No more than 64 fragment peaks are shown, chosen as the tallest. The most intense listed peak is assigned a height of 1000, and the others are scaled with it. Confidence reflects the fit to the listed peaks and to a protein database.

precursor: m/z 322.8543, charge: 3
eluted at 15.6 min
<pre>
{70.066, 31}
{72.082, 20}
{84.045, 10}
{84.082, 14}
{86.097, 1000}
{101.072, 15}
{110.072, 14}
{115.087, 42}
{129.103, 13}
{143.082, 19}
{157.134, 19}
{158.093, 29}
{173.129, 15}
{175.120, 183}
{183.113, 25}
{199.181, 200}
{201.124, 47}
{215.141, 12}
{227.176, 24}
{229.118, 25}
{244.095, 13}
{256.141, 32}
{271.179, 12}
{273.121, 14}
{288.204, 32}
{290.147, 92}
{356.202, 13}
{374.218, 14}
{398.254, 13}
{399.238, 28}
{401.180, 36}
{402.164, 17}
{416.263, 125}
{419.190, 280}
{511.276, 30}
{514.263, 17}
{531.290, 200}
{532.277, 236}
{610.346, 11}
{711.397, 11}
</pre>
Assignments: {"175.120": "y1", "374.218": "y3", "511.276": "y4", "256.141": "y4++", "610.346": "y5", "711.397": "y6", "356.202": "y6++", "143.082": "b2", "158.093": "y1-NH3", "115.087": "a2", "173.129": "int TV-CO", "183.113": "int TV-H2O", "201.124": "int TV", "215.141": "int LT", "72.082": "imm(V)", "84.045": "imm(Q-NH3)", "86.097": "imm(L/I)", "101.072": "imm(Q)", "110.072": "imm(H)"}
First choice: AALTVHQAR
Est. probability: 99%
PTMs: none
Monoisotopic mass: 965.5407 Da
Explained intensity: 52%
Protein: RUS family member 1 (RUSF1, Q96GQ5)
Residues: 212-220
Organism: Homo sapiens

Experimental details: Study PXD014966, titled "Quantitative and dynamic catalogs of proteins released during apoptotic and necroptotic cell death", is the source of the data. Sample from Homo sapiens. Sample conditions: time: 1 h; method: label-free. The protease used was trypsin. Tandem mass spectra were obtained by HCD.